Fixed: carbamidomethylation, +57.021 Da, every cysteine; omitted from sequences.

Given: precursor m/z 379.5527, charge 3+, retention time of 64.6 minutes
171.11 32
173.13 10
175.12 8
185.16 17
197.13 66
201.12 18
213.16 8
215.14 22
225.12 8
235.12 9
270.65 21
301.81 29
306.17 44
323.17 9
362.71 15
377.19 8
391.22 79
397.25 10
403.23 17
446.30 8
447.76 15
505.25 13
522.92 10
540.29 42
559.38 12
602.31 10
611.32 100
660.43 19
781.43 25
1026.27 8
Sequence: ELIGIAHRVE
How sure: almost certain, 99%
Formula: C50H85N15O15 | Calculated mass: 1135.6350 Da | Matched intensity: 61% | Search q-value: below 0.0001 | Taxon: Aquifex aeolicus | Residues whose order the peaks leave open: E1-L2, R8-E10
Identified fragments:
- 171.11: IG internal
- 215.14: a2
- 225.12: b2-18
- 270.65: y4^2
- 306.17: y5^2
- 362.71: y6^2
- 391.22: y7^2
- 403.23: y3
- 447.76: y8^2
- 540.29: y4
- 611.32: y5
- 781.43: y7

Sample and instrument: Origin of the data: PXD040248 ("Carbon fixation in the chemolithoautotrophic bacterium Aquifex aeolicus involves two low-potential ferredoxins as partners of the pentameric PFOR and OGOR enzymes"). The origin of the sample is Aquifex aeolicus. Experimental condition: strain: VF5; material: cells; medium: SME mineral medium with H2/CO2 and thiosulfate; time: late exponential phase; extract: soluble fraction. Protease for the digest: trypsin. Acquisition: HCD on Q Exactive.